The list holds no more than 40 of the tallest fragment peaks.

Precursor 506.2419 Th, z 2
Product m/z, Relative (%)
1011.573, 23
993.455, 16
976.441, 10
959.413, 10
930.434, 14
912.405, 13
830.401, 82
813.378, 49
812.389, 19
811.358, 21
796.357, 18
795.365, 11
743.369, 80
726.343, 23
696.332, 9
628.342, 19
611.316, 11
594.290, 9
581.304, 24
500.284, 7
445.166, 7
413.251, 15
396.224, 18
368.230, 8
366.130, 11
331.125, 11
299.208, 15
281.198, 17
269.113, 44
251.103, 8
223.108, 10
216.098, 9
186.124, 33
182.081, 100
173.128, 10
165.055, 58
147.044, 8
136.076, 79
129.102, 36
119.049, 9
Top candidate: GKLNSQDSY
Reliability: 99%
Other contenders: n/a
Modified residues: none; Calculated monoisotopic mass: 1010.4669 Da; Precursor error: +2.3 ppm; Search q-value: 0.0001; Protein match: BCAS3 microtubule associated cell migration factor (BCAS3, Q9H6U6); Location: 496-504; Taxon: Homo sapiens; Measured neutral mass: 1010.469 Da; Order not shown by the fragments: G1-K2
Peak annotations: y1+ 182.081 | y2+ 269.113 | b2+ 186.124 | b3+ 299.208 | b4+ 413.251 | b5+ 500.284 | b6+ 628.342 | b7+ 743.369 | b8+ 830.401 | y2-H2O+ 251.103 | y3-H2O+ 366.130 | b3-H2O+ 281.198 | b4-NH3+ 396.224 | b6-NH3+ 611.316 | b7-NH3+ 726.343 | b8-H2O+ 812.389 | b8-NH3+ 813.378 | internal SQ 216.098 | internal SQD 331.125 | internal NSQD 445.166 | Y immonium 136.076
Likely co-fragmented peptide: VTDDPTQVH [z=2] - y5+ 581.304 | y6+ 696.332 | y7+ 811.358 | y8+ 912.405

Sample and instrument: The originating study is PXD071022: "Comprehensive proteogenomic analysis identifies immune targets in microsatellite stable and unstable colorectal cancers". Taxonomy: Homo sapiens. Experimental condition: material: primary tumor tissue (colon); clinical group: colorectal adenocarcinoma; extract: HLA class I peptides (W6/32 immunoprecipitation). The peptides went into the measurement without being digested by a protease. Mass spectrometer: Orbitrap Ascend.